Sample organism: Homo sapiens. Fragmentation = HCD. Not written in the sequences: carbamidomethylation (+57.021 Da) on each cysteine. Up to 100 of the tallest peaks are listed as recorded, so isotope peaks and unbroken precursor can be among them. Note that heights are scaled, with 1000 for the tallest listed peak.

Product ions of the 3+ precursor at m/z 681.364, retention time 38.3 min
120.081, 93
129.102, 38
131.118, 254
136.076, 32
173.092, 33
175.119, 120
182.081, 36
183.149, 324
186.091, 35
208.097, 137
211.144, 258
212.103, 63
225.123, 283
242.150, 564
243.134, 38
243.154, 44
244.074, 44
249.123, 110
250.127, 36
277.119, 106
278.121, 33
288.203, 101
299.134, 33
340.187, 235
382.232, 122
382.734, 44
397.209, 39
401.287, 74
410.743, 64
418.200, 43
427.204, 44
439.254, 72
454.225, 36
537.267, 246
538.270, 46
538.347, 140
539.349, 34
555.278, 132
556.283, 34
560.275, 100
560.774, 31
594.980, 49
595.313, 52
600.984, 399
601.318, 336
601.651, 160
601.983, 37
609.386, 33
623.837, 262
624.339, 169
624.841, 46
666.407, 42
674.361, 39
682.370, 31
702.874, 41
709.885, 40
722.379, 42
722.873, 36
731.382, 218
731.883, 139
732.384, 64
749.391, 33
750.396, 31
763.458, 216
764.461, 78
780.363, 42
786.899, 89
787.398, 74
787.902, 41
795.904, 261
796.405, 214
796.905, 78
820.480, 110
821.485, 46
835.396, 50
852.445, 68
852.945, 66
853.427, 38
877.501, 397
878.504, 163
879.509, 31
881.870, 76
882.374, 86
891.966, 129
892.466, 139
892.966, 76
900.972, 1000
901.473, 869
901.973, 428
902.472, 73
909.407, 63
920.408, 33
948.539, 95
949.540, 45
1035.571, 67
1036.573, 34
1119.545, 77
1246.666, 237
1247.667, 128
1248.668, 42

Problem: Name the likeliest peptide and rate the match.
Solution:
* LQPLEGGTPNSAGGPGAHILR | 99%

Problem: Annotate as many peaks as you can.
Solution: 175.119 -> y1; 183.149 -> internal-PL-CO; 211.144 -> internal-PL; 212.103 -> internal-PN; 225.123 -> b2-NH3; 242.150 -> b2; 243.134 -> internal-LE; 243.154 -> b2 isotope; 288.203 -> y2; 299.134 -> internal-PNS; 340.187 -> internal-PLE; 382.232 -> y7++; 382.734 -> y7++ isotope; 397.209 -> internal-PLEG; 401.287 -> y3; 410.743 -> y8++; 439.254 -> y9++; 538.347 -> y4; 539.349 -> y4 isotope; 555.278 -> internal-PLEGGT; 556.283 -> internal-PLEGGT isotope; 600.984 -> y19+++; 601.318 -> y19+++ isotope; 601.651 -> y19+++ 2nd isotope; 601.983 -> y19+++ 3rd isotope; 609.386 -> y5; 623.837 -> y13++; 624.339 -> y13++ isotope; 624.841 -> y13++ 2nd isotope; 666.407 -> y6; 674.361 -> y14++; 702.874 -> y15++; 722.379 -> y16-H2O++; 731.382 -> y16++; 731.883 -> y16++ isotope; 732.384 -> y16++ 2nd isotope; 763.458 -> y7; 764.461 -> y7 isotope; 786.899 -> y17-H2O++; 787.398 -> y17-H2O++ isotope; 787.902 -> y17-H2O++ 2nd isotope; 795.904 -> y17++; 796.405 -> y17++ isotope; 796.905 -> y17++ 2nd isotope; 820.480 -> y8; 821.485 -> y8 isotope; 852.445 -> y18++; 852.945 -> y18++ isotope; 877.501 -> y9; 878.504 -> y9 isotope; 879.509 -> y9 2nd isotope; 891.966 -> y19-H2O++; 892.466 -> y19-H2O++ isotope; 892.966 -> y19-H2O++ 2nd isotope; 900.972 -> y19++; 901.473 -> y19++ isotope; 901.973 -> y19++ 2nd isotope; 902.472 -> y19++ 3rd isotope; 948.539 -> y10; 949.540 -> y10 isotope; 1035.571 -> y11; 1036.573 -> y11 isotope; 1246.666 -> y13; 1247.667 -> y13 isotope; 1248.668 -> y13 2nd isotope